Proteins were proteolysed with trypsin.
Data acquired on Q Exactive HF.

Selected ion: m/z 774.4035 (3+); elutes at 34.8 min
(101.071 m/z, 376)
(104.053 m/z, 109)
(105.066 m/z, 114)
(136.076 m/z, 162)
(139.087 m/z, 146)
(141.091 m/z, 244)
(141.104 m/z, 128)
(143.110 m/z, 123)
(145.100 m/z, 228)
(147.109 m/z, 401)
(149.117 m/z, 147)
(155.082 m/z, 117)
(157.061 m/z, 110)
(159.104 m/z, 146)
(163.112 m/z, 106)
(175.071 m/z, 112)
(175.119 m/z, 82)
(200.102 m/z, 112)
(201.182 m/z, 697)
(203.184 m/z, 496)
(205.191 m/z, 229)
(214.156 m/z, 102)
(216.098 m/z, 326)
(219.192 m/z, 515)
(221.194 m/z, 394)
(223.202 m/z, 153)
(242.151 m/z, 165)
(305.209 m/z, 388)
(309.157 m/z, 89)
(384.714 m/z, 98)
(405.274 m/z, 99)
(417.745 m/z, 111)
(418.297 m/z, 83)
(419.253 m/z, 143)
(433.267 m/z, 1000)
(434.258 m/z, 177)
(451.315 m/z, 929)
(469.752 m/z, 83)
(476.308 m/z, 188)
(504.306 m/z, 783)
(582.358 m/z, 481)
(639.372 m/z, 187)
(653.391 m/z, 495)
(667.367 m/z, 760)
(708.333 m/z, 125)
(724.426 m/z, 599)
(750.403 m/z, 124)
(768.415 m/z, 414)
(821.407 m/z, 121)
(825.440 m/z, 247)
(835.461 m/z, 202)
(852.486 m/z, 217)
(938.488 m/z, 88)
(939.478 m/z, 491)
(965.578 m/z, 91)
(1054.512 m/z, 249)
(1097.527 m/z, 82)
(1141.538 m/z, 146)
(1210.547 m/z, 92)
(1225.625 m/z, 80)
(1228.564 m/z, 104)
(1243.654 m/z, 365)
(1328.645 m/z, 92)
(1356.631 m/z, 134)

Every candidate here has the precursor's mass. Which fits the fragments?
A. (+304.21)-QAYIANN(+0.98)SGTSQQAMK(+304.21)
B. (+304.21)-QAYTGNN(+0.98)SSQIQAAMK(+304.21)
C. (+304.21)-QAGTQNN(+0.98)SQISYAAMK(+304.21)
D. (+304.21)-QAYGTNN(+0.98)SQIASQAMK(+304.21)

It is B, (+304.21)-QAYTGNN(+0.98)SSQIQAAMK(+304.21).

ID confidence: 0.95
Labelled peaks: 101.071 -> imm(Q), 104.053 -> imm(M), 136.076 -> imm(Y), 157.061 -> SS-H2O internal, 175.071 -> SS internal, 200.102 -> QA internal, 216.098 -> SQ internal, 305.209 -> tag ion, 405.274 -> a1+, 433.267 -> b1+, 451.315 -> y1+, 476.308 -> a2+, 504.306 -> b2+, 582.358 -> y2+, 639.372 -> a3+, 653.391 -> y3+, 667.367 -> b3+, 724.426 -> y4+, 750.403 -> b4-H2O+, 768.415 -> b4+, 825.440 -> b5+, 835.461 -> y5-NH3+, 852.486 -> y5+, 939.478 -> b6+, 965.578 -> y6+, 1054.512 -> b7+, 1141.538 -> b8+, 1210.547 -> b9-H2O+, 1228.564 -> b9+, 1356.631 -> b10+